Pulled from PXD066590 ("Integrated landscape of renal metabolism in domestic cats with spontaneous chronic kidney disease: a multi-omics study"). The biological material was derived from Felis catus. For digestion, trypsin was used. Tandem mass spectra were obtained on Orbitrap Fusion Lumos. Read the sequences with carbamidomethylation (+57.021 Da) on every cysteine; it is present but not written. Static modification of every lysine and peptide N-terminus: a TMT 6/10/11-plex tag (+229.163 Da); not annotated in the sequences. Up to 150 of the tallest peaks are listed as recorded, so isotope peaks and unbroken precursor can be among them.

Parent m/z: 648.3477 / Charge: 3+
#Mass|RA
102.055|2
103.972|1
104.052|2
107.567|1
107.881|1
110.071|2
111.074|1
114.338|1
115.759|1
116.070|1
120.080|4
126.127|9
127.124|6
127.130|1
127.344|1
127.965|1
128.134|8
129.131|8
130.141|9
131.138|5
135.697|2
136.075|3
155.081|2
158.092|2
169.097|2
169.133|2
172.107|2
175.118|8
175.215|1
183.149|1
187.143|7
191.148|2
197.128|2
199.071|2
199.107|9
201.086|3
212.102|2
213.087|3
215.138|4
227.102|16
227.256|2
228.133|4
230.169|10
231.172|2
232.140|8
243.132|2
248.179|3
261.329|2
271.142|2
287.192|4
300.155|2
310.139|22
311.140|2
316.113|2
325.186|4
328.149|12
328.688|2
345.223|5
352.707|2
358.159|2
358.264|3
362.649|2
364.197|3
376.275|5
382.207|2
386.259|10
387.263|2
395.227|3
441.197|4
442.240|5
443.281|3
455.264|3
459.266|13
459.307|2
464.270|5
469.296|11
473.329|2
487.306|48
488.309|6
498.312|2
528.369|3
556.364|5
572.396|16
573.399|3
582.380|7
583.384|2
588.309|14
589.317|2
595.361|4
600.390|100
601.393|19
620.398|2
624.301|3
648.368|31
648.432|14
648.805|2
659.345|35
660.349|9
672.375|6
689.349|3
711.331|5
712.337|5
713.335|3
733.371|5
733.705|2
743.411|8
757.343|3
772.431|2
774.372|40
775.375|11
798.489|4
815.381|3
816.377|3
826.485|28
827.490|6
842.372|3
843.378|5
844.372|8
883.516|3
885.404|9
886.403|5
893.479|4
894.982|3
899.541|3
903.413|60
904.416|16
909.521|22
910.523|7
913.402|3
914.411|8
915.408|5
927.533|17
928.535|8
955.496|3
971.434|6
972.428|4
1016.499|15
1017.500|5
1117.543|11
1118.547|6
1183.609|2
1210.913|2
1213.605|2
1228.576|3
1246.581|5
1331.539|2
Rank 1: GVTLPETIEDAENLGR (very high, 99%)
Mods: only the fixed ones
Monoisotopic mass: 1942.0210 Da
Precursor mass error: +0.1 ppm
Explained intensity: 74%
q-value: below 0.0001
Protein match: Major facilitator superfamily (MFS) profile domain-containing protein (SLC22A1, A0ABI7ZIQ9)
Location: 518-533
Protein's organism: Felis catus
Measured neutral mass: 1942.021 Da
Order not fixed by the main ion series: none
Annotation:
b4	600.390
y8	903.413
b3	487.306
y7	774.372
y6	659.345
b6	826.485
b7-H2O	909.521
int PET-H2O	310.139
b4 isotope	601.393
b7	927.533
a4	572.396
int PE	227.102
y8 isotope	904.416
y9	1016.499
y5	588.309
y4	459.266
int PET	328.149
y10	1117.543
y7 isotope	775.375
b3-H2O	469.296
tag ion	230.169
b2	386.259
tag reporter	130.141
y8-H2O	885.404
int PE-CO	199.107
tag reporter	126.127
y6 isotope	660.349
y2	232.140
tag reporter	128.134
b7 isotope	928.535
y1	175.118
tag reporter	129.131
int TL-CO	187.143
b7-H2O isotope	910.523
b4-H2O	582.380
y10 isotope	1118.547
b6 isotope	827.490
tag reporter	127.124
b3 isotope	488.309
y8-H2O isotope	886.403
tag reporter	131.138
y11	1246.581
y9 isotope	1017.500
y3	345.223
y4-NH3	442.240
a6	798.489
int TL	215.138
int NL	228.133
b1	287.192
a4 isotope	573.399
a2	358.264
int AE	201.086
y7-NH3	757.343
a7	899.541
y11-H2O	1228.576
a3	459.307
int IE	243.132
int IED	358.159
Imm-E	102.055
y1-NH3	158.092
y5 isotope	589.317
b2 isotope	387.263
int PET-H2O isotope	311.140
int EDA	316.113
b4-H2O isotope	583.384
tag ion isotope	231.172
int TL-H2O	197.128
tag reporter	127.130